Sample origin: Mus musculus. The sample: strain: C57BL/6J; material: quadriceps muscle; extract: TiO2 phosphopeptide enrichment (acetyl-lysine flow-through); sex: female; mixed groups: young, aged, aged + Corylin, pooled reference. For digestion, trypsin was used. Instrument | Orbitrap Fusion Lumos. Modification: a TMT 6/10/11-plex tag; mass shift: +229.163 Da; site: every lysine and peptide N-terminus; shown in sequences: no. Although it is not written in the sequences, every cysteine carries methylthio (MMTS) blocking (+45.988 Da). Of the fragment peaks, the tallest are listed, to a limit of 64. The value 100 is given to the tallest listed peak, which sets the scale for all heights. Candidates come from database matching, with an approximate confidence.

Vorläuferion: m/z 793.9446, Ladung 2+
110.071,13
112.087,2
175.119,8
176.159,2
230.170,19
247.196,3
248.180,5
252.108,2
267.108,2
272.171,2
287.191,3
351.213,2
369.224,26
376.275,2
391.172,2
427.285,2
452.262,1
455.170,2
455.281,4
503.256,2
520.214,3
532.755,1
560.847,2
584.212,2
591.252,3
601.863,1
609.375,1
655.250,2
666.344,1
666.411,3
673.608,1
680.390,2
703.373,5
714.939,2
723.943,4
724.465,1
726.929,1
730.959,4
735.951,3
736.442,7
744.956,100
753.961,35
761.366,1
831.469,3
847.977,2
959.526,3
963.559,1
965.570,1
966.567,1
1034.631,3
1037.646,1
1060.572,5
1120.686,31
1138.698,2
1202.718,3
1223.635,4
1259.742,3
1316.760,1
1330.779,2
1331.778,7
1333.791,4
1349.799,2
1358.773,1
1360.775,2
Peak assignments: y1 +R (175.119), y2 +P (272.171), y3 +P (369.224), b1 +G (287.191), b3 +PA (455.281), b5 +PQ (680.390), b6 +K (1037.646), y3-18 (351.213), y4-98 (452.262), y7-98 (1034.631), y9-98 (1202.718), y9-98(2+) (601.863), b7-98 (1120.686), b7-98(2+) (560.847), b8-98(2+) (609.375), a3 (427.285), prec-98(2+) (744.956), R-17 immonium (112.087), cleaved tag (230.170)
Top hit: GPAPQKT[+79.9663]PPR (0.99)
Molecular formula: C62[13C]8H118N17[15N]2O20P; Calculated mass: 1585.8747 Da; Error: -0.0 ppm; Intensity explained: 57%; Backbone bonds with an ion: 7 of 9; Source protein: Protein transport protein Sec24A (Sec24a, Q3U2P1); Position in protein: 221-230; Protein's organism: Mus musculus; Measured neutral mass: 1585.875 Da; Order not shown by the fragments: P2-A3, P4-Q5